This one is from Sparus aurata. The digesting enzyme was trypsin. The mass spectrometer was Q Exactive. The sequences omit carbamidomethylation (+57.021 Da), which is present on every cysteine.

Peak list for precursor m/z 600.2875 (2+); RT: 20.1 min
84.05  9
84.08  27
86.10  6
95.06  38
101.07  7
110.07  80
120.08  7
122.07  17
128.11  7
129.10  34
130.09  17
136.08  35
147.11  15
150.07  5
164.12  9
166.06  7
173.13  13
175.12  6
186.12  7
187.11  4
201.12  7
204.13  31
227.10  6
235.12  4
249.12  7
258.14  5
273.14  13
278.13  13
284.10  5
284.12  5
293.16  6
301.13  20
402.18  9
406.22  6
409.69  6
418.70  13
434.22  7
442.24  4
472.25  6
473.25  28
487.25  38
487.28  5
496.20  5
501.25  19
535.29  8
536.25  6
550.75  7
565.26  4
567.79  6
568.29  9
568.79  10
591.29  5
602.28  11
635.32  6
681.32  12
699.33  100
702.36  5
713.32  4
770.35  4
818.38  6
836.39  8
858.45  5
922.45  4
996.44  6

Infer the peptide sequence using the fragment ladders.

A precursor at m/z 600.2875 with charge 2+ means a neutral mass of 1198.560 Da.

Take water plus a proton (19.018) as the start and read the y series from the C-terminus:
y1 147.11: +128.09 = K
y2 204.13: +57.02 = G
y ion 487.25: +283.12 = a gap that could be P + W
y ion 602.28: +115.03 = D
y ion 699.33: +97.05 = P
y ion 836.39: +137.06 = H
Delta mass, final y ion to intact peptide (MH+): 363.18 = residues not identified by this step

b series, read from the N-terminus, beginning at a proton (1.007):
b2 201.12: +200.11 = a gap that could be L/I + S, or T + V
b4 501.25: +300.13 = a gap that could be H + Y, or N + W
b6 713.32: +212.07 = a gap that could be D + P
b7 770.35: +57.03 = G
b9 996.44: +226.09 = a gap that could be E + P
Difference between MH+ less water and the last b ion: 185.12 = a gap that could be G + K

From b 201.12, y 836.39 and the neutral mass: 163.07 = Y

What the steps support is {200.11}YHPDG{226.09}GK; they leave the rest open.

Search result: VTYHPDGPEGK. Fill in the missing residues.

200.11 = VT (calculated 200.116)
226.09 = PE (calculated 226.095)
Calculated mass 1198.562 Da; observed 1198.560 Da.

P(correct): 0.99
Annotation:
m/z 699.33: y7
m/z 110.07: imm. H
m/z 487.25: y5
m/z 136.08: imm. Y
m/z 129.10: y1-H2O
m/z 204.13: y2
m/z 473.25: a4
m/z 84.08: imm. K-NH3
m/z 301.13: internal YH
m/z 501.25: b4
m/z 130.09: y1-NH3
m/z 147.11: y1
m/z 273.14: internal YH-CO
m/z 173.13: a2
m/z 418.70: y8(2+)
m/z 681.32: y7-H2O
m/z 602.28: y6
m/z 402.18: internal TYH
m/z 84.05: imm. E-H2O
m/z 836.39: y8
m/z 550.75: y10(2+)
m/z 201.12: b2
m/z 186.12: y2-H2O
m/z 818.38: y8-H2O
m/z 227.10: internal PE
m/z 409.69: y8-H2O(2+)
m/z 996.44: b9
m/z 284.12: internal GPE
m/z 496.20: internal PDGPE
m/z 591.29: precursor-H2O(2+)
m/z 187.11: y2-NH3
m/z 713.32: b6
m/z 770.35: b7
m/z 235.12: internal HP